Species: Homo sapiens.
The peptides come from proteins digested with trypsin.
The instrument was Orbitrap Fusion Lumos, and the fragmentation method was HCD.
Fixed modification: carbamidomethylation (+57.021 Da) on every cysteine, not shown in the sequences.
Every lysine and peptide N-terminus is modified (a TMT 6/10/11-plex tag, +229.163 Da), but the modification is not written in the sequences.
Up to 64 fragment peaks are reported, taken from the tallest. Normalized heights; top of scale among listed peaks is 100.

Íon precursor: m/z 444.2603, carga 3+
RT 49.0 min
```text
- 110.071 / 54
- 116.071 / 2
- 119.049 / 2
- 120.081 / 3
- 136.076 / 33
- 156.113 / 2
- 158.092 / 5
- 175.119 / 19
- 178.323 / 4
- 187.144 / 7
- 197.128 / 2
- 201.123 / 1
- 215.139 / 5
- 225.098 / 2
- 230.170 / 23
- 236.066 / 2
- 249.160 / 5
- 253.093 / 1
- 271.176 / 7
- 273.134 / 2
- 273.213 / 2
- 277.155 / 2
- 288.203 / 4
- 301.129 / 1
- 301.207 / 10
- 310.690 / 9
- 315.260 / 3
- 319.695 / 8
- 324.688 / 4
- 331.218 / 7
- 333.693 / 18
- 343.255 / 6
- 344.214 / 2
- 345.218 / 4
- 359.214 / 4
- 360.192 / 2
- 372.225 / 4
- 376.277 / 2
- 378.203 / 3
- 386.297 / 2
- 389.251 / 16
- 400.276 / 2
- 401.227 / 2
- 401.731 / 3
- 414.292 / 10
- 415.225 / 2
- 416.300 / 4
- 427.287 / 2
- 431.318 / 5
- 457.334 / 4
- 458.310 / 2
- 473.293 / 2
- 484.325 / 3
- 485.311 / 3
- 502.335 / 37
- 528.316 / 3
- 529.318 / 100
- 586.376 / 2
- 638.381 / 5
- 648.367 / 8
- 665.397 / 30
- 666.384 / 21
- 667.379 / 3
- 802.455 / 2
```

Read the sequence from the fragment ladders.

The precursor m/z of 444.2603 at charge 3+ translates to a neutral mass of 1329.759 Da.

Start at 19.018 (water plus a proton) and follow the y series from the C-terminus:
y1 175.119: +156.101 = R
y2 288.203: +113.084 = L/I
y3 389.251: +101.048 = T
y4 502.335: +113.084 = L/I
y5 665.397: +163.062 = Y
y6 802.455: +137.058 = H
Intact peptide (MH+) less the final y ion: 528.31 = a gap that fits L/I + W, after taking off the terminal +229.16 (order open)

The b-ion series, read from the N-terminus, with a start of 1.007 (one proton):
b1 301.207: +300.200 = A with the terminal +229.16
b2 414.292: +113.085 = L/I
b3 529.318: +115.026 = D
b4 666.384: +137.066 = H

The matching peptide is ALDHYLTLR; 1329.761 Da is its calculated mass. The masses do not tell L from I, so that choice is not read from the ladders.

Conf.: almost certain
Fragment assignments: 529.318 [b3] | 110.071 [immonium H] | 502.335 [y4] | 136.076 [immonium Y] | 665.397 [y5] | 230.170 [tag ion] | 666.384 [b4] | 175.119 [y1] | 333.693 [b4++] | 389.251 [y3] | 414.292 [b2] | 301.207 [b1] | 648.367 [b4-H2O] | 271.176 [y2-NH3] | 187.144 [internal LT-CO] | 158.092 [y1-NH3] | 638.381 [a4] | 249.160 [internal YL-CO] | 215.139 [internal LT] | 288.203 [y2] | 372.225 [y3-NH3] | 324.688 [b4-H2O++] | 401.731 [y6++] | 484.325 [y4-H2O] | 485.311 [y4-NH3] | 378.203 [internal YLT] | 273.213 [a1] | 277.155 [internal YL] | 415.225 [b5++] | 802.455 [y6] | 386.297 [a2] | 360.192 [internal YLT-H2O] | 273.134 [internal HY-CO] | 197.128 [internal LT-H2O] | 225.098 [internal DH-CO] | 253.093 [internal DH] | 301.129 [internal HY]